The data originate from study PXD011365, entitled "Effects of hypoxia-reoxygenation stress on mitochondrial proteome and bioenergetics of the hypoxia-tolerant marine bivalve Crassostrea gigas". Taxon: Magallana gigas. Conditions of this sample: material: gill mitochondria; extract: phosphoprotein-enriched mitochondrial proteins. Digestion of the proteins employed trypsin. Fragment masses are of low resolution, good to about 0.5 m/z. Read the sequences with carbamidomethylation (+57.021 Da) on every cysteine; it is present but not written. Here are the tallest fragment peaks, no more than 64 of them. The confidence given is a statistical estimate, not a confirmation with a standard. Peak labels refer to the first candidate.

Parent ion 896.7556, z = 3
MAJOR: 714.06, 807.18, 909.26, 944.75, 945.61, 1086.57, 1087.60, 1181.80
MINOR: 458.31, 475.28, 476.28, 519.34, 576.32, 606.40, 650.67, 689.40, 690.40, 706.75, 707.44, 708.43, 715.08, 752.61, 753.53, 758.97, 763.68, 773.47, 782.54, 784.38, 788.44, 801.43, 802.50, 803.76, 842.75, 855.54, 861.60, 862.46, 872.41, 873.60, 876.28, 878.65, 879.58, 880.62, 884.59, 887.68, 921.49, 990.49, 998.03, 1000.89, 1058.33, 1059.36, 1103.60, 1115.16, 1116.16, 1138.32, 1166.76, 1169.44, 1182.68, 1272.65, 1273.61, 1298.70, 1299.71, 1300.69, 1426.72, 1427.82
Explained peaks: 944.75 y18²⁺, 714.06 y13²⁺, 1181.80 y22²⁺, 807.18 y15²⁺ or b15-H2O²⁺, 909.26 y17²⁺, 763.68 y14²⁺, 1138.32 y21²⁺, 784.38 b6-NH3, 706.75 b13-H2O²⁺, 872.41 b7, 801.43 b6, 606.40 y17³⁺, 1426.72 y13, 1000.89 y19²⁺, 873.60 b7 M+1, 1427.82 y13 M+1, 921.49 y8, 884.59 b16²⁺, 519.34 y4
Leading candidate: YYSCNIAGFSVPAAEHSTITTWGR
P(correct): 0.99
PTMs: only the fixed ones
Theoretical neutral mass: 2687.2438 Da
Precursor mass error: +0.4 ppm
Intensity explained: 38%
Precursor neutral mass: 2687.245 Da